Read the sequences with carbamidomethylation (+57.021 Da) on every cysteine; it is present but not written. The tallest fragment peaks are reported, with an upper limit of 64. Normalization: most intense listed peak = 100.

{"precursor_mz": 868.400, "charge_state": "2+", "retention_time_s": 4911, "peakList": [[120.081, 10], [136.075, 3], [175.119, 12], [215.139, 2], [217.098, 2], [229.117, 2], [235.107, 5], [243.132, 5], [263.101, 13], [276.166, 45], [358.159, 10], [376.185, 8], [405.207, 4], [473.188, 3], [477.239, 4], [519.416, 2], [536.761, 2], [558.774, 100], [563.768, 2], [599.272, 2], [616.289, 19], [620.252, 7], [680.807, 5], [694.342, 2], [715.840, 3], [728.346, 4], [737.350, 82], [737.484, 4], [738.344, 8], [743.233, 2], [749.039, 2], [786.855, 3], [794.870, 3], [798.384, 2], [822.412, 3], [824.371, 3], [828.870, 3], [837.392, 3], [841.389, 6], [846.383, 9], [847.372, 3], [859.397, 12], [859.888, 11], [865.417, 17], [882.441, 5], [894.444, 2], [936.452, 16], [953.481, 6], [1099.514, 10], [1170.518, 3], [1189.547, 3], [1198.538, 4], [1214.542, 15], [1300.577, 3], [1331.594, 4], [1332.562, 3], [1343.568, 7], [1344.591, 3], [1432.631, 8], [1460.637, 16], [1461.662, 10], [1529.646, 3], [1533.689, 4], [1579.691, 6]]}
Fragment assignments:
- y(1)+ +R, 175.119
- y(2)+ +T, 276.166
- y(3)+ +E, 405.207
- y(7)+, 882.441
- y(8)+ +A, 953.481
- y(8)++, 477.239
- y(9)++ +Y, 558.774
- y(10)++ +D, 616.289
- y(11)++ +E, 680.807
- y(12)++ +L, 737.350
- y(13)++ +D, 794.870
- b(2)+ +FD, 263.101
- b(3)+ +L, 376.185
- b(5)+ +ED, 620.252
- b(11)+, 1331.594
- b(12)+ +E, 1460.637
- y(7)-NH3+, 865.417
- y(8)-NH3+, 936.452
- y(9)-NH3+, 1099.514
- y(10)-NH3+, 1214.542
- y(11)-NH3+, 1343.568
- y(12)-H2O++, 728.346
- a(2)+, 235.107
- a(12)+, 1432.631
- p-H2O++, 859.397
- p-NH3++, 859.888
- int LE-CO, 215.139
- int DL, 229.117
- int LE, 243.132
- int DLE, 358.159
- int DLED, 473.188
- F immonium, 120.081
- Y immonium, 136.075
Match: FDLEDYAGTYRETR
ID confidence: secure, 99%
PTMs: none | Monoisotopic mass: 1734.7849 Da | Intensity explained: 81% | Bonds covered: 10 of 13 | Neutral mass: 1734.785 Da | Termini: one end was not made by the enzyme | Order not shown by the fragments: G8-R11

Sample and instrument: The protease used was trypsin. The instrument was Q Exactive, and the fragmentation method was HCD.